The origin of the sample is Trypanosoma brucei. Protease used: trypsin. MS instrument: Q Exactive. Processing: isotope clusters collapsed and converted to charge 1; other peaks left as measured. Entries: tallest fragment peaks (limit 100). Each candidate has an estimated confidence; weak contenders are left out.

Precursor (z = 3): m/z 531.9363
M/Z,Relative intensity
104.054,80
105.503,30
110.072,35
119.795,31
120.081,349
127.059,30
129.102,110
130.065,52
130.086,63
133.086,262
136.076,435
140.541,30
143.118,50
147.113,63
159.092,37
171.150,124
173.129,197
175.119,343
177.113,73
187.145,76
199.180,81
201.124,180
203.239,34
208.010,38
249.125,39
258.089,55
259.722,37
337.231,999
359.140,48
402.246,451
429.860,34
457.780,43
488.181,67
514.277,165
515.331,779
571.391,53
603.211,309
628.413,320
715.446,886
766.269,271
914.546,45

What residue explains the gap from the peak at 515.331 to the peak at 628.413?
A residue mass of 113.084, that of leucine or isoleucine (L/I), matches the observed gap of 113.082.

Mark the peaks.
715.446: y6 | 515.331: y4 | 402.246: y3 | 136.076: imm Y | 175.119: y1 | 628.413: y5 | 603.211: b5 | 766.269: b6 | 173.129: int(LS-28) | 201.124: int(LS) | 488.181: b4 | 258.089: b2 | 359.140: b3

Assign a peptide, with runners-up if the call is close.
#1 PC[+57.0215]TEDYLSLILNR (confidence 0.99)

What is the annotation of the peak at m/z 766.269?
The peak at m/z 766.269 is b6: the first 6 residues (PCTEDY), charge 1+.

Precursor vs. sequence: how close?
theoretical_mz=531.9362; error=+0.1 ppm.

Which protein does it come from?
Albumin (ALB, P02769, Bos taurus), residues 470 to 482.

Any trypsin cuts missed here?
None present.